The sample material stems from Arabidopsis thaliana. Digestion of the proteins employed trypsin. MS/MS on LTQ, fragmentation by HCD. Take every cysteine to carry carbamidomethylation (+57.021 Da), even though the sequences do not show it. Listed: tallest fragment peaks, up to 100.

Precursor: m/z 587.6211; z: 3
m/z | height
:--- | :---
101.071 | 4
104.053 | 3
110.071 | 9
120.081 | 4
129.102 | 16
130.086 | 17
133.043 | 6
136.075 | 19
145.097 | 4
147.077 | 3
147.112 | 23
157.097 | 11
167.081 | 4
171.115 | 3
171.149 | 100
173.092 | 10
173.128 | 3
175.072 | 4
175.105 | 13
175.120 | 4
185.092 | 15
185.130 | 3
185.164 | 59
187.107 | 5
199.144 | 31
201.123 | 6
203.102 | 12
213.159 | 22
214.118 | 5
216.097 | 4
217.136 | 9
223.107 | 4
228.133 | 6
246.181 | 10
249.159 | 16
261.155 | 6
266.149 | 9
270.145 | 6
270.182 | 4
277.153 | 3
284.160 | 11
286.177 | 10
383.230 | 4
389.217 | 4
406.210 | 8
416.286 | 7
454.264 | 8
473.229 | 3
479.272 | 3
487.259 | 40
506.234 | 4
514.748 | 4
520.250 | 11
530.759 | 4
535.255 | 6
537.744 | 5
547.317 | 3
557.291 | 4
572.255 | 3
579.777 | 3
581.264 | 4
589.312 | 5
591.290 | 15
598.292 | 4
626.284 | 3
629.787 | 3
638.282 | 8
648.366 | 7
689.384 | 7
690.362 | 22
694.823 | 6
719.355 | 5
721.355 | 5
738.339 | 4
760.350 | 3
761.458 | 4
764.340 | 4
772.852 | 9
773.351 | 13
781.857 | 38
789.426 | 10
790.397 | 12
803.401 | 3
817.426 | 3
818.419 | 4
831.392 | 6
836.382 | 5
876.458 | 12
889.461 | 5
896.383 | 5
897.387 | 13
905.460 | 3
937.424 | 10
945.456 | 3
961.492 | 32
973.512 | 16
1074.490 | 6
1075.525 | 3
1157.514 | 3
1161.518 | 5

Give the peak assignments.
y1 +K (147.112), y2 +V (246.181), y3 +C (406.210), y4 +E (535.255), y6 +SV (721.355), y7 +D (836.382), y8 +T (937.424), y9 +H (1074.490), y9²⁺ (537.744), y10 +S (1161.518), y10²⁺ (581.264), y11²⁺ +N (638.282), y12²⁺ +L (694.823), y13²⁺ +S (738.339), y14²⁺ +S (781.857), y15²⁺ +V (831.392), b2 +VV (199.144), b3 +S (286.177), y1-H2O (129.102), y1-NH3 (130.086), y10-H2O²⁺ (572.255), y14-H2O²⁺ (772.852), y14-NH3²⁺ (773.351), a2 (171.149), immonium H (110.071), immonium C(cam) (133.043)

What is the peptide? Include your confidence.
VVSSLNSHTDSVECVK (99%)
Apparently also in the isolation window: TTPSVVAMNQK [z=2] - b2 (203.102), y3 (389.217), y4 (520.250), y5 (591.290), y6 (690.362), y7 (789.426), y8 (876.458), y9 (973.512)